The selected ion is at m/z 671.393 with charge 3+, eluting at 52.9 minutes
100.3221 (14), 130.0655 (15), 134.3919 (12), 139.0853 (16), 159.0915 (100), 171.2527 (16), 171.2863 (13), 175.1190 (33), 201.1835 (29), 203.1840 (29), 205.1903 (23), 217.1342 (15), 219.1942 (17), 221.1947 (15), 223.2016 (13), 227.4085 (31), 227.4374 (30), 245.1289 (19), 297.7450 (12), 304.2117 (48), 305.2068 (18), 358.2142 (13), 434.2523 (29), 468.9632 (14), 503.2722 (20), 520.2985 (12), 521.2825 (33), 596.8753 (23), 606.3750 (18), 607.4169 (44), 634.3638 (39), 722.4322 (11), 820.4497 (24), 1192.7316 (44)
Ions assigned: y1 = 175.1190, y2 = 607.4169, y2++ = 304.2117, y3 = 722.4322, y7 = 1192.7316, y7++ = 596.8753, b1 = 434.2523, b2 = 521.2825, b3 = 634.3638, b4 = 820.4497, b2-H2O = 503.2722, a3 = 606.3750, int PF-CO = 217.1342, int PF = 245.1289, immonium W = 159.0915
Sequences that fit: {"[+304.2054]-ESLWPFLIDK[+304.2054]R": "almost certain"}
Theoretical neutral mass: 2011.1716 Da
Intensity explained: 59%
Bond coverage: 7 of 10
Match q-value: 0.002
Protein: Methionine adenosyltransferase 2 subunit beta (MAT2B, A0A8C2QS84)
Position in protein: 398-408
Organism: Capra hircus
Observed mass: 2011.157 Da
Order taken from the database: P5-I8

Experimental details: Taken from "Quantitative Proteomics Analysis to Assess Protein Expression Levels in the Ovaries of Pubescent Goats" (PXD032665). Sample: Capra hircus. The sample: strain: Anhui white goat; material: ovary; itraq mix: prepubertal and pubertal ovaries. Proteolytic enzyme: trypsin. Instrument used: Q Exactive HF.